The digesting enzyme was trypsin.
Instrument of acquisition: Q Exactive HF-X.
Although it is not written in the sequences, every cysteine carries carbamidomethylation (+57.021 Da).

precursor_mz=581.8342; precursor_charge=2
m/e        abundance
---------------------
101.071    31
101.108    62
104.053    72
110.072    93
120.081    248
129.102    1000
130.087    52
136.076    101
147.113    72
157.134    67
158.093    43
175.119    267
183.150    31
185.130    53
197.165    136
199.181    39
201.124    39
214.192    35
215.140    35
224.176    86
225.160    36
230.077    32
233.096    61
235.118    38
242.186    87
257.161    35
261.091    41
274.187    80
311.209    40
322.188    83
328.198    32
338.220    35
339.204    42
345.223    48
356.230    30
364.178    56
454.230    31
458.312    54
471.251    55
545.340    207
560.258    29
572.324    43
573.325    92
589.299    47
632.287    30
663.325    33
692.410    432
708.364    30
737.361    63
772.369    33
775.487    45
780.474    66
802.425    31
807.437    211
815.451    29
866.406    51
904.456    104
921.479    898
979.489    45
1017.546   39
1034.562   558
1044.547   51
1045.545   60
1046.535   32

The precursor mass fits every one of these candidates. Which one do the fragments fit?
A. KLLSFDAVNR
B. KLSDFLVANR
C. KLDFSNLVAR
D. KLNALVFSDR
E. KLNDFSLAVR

Result: E, KLNDFSLAVR.

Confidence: almost certain
Peak annotations: 101.108 [a1], 120.081 [Imm-F], 157.134 [internal LA-CO], 158.093 [y1-NH3], 175.119 [y1], 185.130 [internal LA], 201.124 [internal SL], 214.192 [a2], 224.176 [b2-H2O], 225.160 [b2-NH3], 230.077 [internal ND], 242.186 [b2], 257.161 [y2-NH3], 274.187 [y2], 328.198 [y3-NH3], 338.220 [b3-H2O], 339.204 [b3-NH3], 345.223 [y3], 356.230 [b3], 454.230 [b4-NH3], 458.312 [y4], 471.251 [b4], 545.340 [y5], 573.325 [parent-NH3^2], 692.410 [y6], 807.437 [y7], 904.456 [y8-NH3], 921.479 [y8], 1017.546 [y9-NH3], 1034.562 [y9]